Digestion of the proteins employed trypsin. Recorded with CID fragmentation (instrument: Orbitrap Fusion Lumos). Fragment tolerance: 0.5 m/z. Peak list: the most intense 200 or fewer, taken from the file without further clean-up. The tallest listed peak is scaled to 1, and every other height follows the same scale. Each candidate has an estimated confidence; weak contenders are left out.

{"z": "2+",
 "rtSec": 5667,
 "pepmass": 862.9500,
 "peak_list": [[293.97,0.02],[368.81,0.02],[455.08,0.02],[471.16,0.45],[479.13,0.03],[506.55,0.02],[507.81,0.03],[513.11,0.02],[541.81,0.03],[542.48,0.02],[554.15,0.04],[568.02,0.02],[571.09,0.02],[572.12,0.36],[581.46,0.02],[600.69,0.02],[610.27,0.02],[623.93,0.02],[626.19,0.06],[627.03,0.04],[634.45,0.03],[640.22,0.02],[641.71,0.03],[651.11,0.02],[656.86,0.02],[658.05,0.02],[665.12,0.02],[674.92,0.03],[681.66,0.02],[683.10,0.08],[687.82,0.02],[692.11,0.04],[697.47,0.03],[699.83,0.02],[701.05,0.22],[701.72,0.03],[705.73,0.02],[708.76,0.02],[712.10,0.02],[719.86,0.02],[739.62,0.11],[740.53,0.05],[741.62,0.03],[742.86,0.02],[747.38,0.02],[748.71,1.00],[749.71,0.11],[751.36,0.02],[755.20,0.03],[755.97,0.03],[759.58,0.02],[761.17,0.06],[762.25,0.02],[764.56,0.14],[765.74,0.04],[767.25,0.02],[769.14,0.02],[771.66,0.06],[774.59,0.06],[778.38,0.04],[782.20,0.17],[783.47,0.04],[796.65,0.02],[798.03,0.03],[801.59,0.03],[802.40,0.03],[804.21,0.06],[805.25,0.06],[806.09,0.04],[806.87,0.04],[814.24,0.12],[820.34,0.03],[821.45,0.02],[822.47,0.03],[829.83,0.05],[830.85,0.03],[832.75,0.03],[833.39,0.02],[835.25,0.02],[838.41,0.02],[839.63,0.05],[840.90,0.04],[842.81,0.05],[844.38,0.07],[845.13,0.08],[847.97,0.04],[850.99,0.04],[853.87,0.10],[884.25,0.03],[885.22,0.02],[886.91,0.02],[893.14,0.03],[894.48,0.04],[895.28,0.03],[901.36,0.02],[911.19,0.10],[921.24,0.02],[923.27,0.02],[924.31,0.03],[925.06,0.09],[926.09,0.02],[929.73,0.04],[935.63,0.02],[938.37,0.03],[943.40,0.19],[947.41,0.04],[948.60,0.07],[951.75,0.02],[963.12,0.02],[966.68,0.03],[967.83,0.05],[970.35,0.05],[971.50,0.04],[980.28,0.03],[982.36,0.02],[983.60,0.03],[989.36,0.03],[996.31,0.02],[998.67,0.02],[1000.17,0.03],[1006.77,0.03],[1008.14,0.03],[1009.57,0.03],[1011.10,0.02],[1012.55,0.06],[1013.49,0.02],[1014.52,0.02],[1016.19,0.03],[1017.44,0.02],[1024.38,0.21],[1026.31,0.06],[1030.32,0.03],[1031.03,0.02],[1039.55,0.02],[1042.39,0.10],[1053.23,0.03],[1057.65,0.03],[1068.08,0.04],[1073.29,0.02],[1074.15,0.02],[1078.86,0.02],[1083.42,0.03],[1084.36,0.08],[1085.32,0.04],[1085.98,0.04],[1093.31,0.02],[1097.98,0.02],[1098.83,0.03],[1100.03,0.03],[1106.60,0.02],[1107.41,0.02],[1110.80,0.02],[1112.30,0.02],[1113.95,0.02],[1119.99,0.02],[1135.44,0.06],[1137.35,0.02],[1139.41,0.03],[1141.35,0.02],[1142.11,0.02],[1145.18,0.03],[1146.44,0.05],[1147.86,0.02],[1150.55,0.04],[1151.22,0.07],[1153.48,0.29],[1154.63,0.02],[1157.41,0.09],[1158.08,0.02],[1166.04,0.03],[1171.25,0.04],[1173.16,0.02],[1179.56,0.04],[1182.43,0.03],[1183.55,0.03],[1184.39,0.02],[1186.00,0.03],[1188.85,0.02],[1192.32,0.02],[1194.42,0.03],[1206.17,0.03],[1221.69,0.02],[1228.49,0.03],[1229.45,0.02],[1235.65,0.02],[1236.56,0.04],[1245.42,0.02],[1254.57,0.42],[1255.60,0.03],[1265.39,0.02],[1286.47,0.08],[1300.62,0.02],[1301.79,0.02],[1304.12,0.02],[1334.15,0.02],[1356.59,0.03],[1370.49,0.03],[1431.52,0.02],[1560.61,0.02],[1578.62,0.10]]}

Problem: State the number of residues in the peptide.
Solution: Peptide length = 15 residues.

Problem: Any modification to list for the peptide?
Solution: No.

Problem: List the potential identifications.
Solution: DLPLEDVEIETPVQK, 99%

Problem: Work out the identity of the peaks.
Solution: 748.71 [y13(2+)]; 471.16 [y4]; 1254.57 [b11]; 572.12 [y5]; 1153.48 [b10]; 701.05 [y6]; 1024.38 [b9]; 943.40 [y8]; 782.20 [b7]; 814.24 [y7]; 739.62 [y13-H2O(2+)]; 853.87 [precursor-H2O(2+)]; 1578.62 [b14]; 911.19 [b8]; 1042.39 [y9]; 1157.41 [y10]; 683.10 [b6]; 1286.47 [y11]; 554.15 [y5-H2O]; 1255.60 [b11+i]; 1139.41 [y10-H2O]; 1154.63 [b10+i]; 665.12 [b6-H2O]; 1560.61 [b14-H2O]

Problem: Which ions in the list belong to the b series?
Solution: b6, b7, b8, b9, b10, b11 and b14.

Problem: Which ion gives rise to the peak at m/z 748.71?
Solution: The ion observed at m/z 748.71 is y13(2+). It represents the last 13 residues (PLEDVEIETPVQK), charge 2+.

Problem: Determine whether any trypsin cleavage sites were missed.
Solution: No, none.

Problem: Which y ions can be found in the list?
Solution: y4, y5, y6, y7, y8, y9, y10, y11 and y13.